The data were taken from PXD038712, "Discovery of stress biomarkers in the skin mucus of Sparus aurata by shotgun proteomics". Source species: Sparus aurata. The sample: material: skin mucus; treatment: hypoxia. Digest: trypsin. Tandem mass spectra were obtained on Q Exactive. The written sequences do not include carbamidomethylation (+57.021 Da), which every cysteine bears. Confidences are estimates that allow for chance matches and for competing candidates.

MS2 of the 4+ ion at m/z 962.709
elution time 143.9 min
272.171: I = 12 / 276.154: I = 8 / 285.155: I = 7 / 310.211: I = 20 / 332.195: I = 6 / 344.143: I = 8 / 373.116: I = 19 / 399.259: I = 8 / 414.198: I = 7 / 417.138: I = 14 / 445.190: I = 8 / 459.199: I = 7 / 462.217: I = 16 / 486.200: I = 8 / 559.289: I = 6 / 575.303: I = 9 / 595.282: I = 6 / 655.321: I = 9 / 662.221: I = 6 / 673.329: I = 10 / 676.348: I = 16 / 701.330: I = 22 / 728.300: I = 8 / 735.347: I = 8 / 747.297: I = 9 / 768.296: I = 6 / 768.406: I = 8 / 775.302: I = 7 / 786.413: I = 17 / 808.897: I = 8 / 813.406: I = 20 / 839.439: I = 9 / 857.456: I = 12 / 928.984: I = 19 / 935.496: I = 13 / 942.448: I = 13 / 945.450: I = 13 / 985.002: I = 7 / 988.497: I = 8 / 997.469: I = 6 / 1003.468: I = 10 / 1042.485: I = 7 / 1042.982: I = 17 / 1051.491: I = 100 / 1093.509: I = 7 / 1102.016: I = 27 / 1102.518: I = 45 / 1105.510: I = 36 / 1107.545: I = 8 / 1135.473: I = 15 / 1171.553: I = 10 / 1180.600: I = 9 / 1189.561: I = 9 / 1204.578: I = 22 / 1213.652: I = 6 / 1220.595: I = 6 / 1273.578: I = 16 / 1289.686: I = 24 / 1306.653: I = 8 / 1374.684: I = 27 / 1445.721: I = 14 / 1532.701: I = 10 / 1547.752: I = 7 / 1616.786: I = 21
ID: LTLACGGIAMNSIDDLTPDCLGNAGLVYEHTLGEEK
Conf.: almost certain
Modified residues: only the fixed ones; Explained intensity: 73%; Order taken from the database: L1-A4, N11-S12, P18-D19, C20-L21, G22-N23, G25-L26, G33-E34, E35-K36
Assigned peaks:
ion	m/z
y19++	1051.491
y20++ M+1	1102.518
y9	1105.510
y20++	1102.016
y12	1374.684
y10	1204.578
y19+++	701.330
y15	1616.786
y7	813.406
b3-H2O	310.211
PDC internal	373.116
b8	786.413
y19-NH3++	1042.982
y4	462.217
y6	676.348
y23++	1273.578
y13	1445.721
y17++	945.450
y8	942.448
b9	857.456
b7	673.329
b15	1532.701
b12-H2O	1171.553
b12	1189.561
y5	575.303
b9-H2O	839.439
b7-H2O	655.321
b8-H2O	768.406
b4	399.259
PDCL internal	486.200
y4-NH3	445.190
y15++	808.897
y2	276.154
IDD internal	344.143
b10	988.497
y19-H2O++	1042.485
LGN internal	285.155
y20-NH3++	1093.509
b5	559.289